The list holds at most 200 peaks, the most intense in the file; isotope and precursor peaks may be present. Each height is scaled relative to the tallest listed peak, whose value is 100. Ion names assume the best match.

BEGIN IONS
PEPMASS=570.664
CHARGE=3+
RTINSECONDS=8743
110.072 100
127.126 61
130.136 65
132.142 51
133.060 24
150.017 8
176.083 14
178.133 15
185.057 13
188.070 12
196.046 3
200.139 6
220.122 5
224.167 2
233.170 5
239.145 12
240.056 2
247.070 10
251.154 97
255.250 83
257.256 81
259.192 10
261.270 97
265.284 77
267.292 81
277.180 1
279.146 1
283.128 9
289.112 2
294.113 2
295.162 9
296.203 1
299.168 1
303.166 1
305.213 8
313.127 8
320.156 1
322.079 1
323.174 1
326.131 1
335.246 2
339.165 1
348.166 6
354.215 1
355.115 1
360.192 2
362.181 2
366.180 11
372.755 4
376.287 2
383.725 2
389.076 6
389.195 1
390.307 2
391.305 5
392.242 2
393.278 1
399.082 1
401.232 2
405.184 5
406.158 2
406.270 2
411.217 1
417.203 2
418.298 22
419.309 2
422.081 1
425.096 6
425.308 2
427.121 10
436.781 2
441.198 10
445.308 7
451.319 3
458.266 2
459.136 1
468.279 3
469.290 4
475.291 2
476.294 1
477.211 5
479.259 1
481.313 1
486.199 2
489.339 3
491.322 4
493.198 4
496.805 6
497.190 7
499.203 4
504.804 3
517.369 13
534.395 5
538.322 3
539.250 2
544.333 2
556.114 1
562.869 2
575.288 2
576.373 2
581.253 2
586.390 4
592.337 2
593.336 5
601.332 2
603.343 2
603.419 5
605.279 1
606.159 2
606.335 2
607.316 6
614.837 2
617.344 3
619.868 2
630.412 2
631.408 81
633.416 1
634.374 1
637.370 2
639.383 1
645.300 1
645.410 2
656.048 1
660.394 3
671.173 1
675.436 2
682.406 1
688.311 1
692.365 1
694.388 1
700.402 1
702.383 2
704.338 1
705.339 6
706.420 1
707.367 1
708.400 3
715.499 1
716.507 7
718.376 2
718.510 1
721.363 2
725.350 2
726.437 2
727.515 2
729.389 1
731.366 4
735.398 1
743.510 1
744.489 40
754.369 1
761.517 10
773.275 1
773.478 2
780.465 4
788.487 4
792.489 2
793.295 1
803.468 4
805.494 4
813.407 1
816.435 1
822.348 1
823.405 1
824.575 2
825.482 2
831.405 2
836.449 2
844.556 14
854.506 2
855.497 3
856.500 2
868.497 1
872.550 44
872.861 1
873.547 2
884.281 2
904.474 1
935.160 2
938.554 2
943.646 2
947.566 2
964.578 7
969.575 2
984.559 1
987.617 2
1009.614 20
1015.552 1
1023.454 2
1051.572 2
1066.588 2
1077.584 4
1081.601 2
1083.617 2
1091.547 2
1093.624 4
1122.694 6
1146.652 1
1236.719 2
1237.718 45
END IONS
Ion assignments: 418.298 [b_1] | 517.369 [b_2] | 631.408 [b_3] | 744.489 [b_4] | 872.550 [b_5] | 1009.614 [b_6] | 1122.694 [b_7] | 1237.718 [b_8] | 780.465 [b_11-H2O++] | 390.307 [a_1] | 603.419 [a_3] | 844.556 [a_5] | 855.497 [p++] | 479.259 [int(HLDL)] | 110.072 [imm. H] | 305.213 [whole tag] | 127.126 [tag reporter] | 130.136 [tag reporter] | 132.142 [tag reporter] | 873.547 [b_5 isotope]
Possible identities: {"[TMTpro]-LVNLQHLDLLNN": 0.95}
Mods: a TMTpro tag on the N-terminus
Calculated monoisotopic mass: 1708.9797 Da
Cleavage: one end was not made by the enzyme
Order not shown by the fragments: L9-N12

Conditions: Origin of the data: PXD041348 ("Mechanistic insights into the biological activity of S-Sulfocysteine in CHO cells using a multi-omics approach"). Sample origin: Cricetulus griseus. Sample conditions: run type: fraction series; strain: CHO-K1 GS; material: cells; extract: tryptic peptides, high pH reversed-phase fraction; fraction: fraction 3. Enzyme used for proteolysis: trypsin. For these measurements the instrument was timsTOF Pro.